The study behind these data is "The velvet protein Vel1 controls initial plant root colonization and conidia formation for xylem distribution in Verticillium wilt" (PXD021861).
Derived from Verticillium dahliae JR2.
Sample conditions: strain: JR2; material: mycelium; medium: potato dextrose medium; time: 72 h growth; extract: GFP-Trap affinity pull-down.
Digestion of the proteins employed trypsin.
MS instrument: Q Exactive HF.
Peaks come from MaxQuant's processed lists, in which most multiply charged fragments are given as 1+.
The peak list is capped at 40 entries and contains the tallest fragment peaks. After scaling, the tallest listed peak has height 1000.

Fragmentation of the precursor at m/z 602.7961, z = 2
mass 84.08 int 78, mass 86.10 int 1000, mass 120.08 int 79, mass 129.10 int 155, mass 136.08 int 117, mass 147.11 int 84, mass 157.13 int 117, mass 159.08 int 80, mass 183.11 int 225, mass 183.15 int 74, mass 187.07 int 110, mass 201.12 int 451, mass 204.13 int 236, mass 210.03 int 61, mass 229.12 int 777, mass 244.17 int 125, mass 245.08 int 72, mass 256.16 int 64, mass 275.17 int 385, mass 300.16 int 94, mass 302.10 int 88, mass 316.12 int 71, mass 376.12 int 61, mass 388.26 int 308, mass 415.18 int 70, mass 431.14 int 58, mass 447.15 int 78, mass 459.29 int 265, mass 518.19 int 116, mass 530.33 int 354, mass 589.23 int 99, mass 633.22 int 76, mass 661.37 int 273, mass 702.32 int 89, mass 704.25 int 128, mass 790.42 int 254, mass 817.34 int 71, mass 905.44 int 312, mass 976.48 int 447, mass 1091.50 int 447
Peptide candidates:
#1 IDADEMAALAGK [confident]
Mods: none
Formula: C50H85N13O19S
Precursor error: -2.4 ppm
Intensity explained: 84%
From protein: J domain-containing protein (BJF96_g3646, A0A2J8DTF0)
Protein positions: 397-408
Taxon: Verticillium dahliae
Precursor neutral mass: 1203.578 Da
Stretches of unproven order: none
Marked peaks: imm(K-NH3) (84.08), imm(L/I) (86.10), y1-H2O (129.10), y1 (147.11), internal DA-CO (159.08), internal DA (187.07), a2 (201.12), y2 (204.13), b2 (229.12), internal DE (245.08), internal AAL (256.16), y3 (275.17), b3 (300.16), internal DAD (302.10), internal ADE (316.12), internal DEM (376.12), y4 (388.26), b4 (415.18), internal DADE (431.14), internal ADEM (447.15), y5 (459.29), y6 (530.33), y7 (661.37), y8 (790.42), b8 (817.34), y9 (905.44), y10 (976.48), y11 (1091.50)